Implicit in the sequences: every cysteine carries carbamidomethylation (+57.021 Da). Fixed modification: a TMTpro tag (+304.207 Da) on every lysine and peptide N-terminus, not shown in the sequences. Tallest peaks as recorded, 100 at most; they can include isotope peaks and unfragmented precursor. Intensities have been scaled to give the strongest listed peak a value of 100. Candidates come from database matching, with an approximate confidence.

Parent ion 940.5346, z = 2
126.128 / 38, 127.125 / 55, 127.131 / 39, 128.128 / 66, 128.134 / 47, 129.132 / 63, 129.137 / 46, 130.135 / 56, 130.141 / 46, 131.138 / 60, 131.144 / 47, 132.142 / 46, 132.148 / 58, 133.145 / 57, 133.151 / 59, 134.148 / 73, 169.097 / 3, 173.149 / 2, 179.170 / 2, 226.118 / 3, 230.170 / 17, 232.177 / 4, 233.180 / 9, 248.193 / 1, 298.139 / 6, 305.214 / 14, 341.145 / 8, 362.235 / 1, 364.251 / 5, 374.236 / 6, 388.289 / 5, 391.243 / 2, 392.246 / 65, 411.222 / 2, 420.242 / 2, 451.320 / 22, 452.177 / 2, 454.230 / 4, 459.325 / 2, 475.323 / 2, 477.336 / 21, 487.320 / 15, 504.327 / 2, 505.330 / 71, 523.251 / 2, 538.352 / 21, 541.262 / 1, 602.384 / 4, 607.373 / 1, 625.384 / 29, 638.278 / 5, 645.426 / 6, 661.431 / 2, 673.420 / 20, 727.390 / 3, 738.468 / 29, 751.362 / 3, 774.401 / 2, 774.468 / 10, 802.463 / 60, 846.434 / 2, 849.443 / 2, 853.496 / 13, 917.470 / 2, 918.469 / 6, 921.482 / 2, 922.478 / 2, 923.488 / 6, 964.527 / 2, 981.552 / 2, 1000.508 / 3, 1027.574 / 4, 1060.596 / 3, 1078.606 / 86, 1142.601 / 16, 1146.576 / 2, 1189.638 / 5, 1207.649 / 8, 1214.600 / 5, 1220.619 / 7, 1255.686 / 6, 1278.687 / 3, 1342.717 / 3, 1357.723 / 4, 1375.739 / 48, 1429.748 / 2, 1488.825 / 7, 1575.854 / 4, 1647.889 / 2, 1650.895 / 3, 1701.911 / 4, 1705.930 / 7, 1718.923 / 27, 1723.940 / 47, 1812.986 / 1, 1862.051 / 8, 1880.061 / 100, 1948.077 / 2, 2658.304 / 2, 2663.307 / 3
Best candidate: SLPAEPQDLSSK
How sure: 99%
Not ruled out: none found
Mods: only the fixed ones; Elemental formula: C70[13C]14H140N16[15N]4O27; Calculated monoisotopic mass: 1879.0548 Da; Mass error: -0.1 ppm; Bonds covered: 11 of 11; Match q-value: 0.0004; Protein: Methyl-CpG-binding protein 2 (MECP2, A0A9F5MRX6); Protein positions: 340-351; Measured neutral mass: 1879.055 Da
Interpreted peaks:
126.128,reporter ion
127.125,reporter ion
127.131,reporter ion
128.128,reporter ion
128.134,reporter ion
129.132,reporter ion
129.137,reporter ion
130.135,reporter ion
130.141,reporter ion
131.138,reporter ion
131.144,reporter ion
132.142,reporter ion
132.148,reporter ion
133.145,reporter ion
133.151,reporter ion
134.148,reporter ion
169.097,internal PA
226.118,internal PQ
298.139,internal PAE
305.214,tag ion
341.145,internal PQD
364.251,a1
392.246,b1
411.222,internal LPAE
451.320,y1
454.230,internal PQDL
477.336,a2
487.320,b2-H2O
505.330,b2
523.251,internal PAEPQ
538.352,y2
541.262,internal PQDLS
602.384,b3
607.373,y3-H2O
625.384,y3
638.278,internal PAEPQD
645.426,a4
673.420,b4
738.468,y4
774.468,a5
802.463,b5
853.496,y5
964.527,y6-NH3
981.552,y6
1027.574,b7
1060.596,y7-H2O
1078.606,y7
1142.601,b8
1189.638,y8-H2O
1207.649,y8
1255.686,b9
1278.687,y9
1342.717,b10
1357.723,y10-H2O
1375.739,y10
1429.748,b11
1488.825,y11
1880.061,parent

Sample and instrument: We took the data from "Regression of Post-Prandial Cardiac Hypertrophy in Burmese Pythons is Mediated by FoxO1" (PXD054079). Sample species: Python bivittatus. Protease: trypsin. Acquisition instrument: Q Exactive HF-X. Charge deconvolution was applied to those fragments whose charge was readable.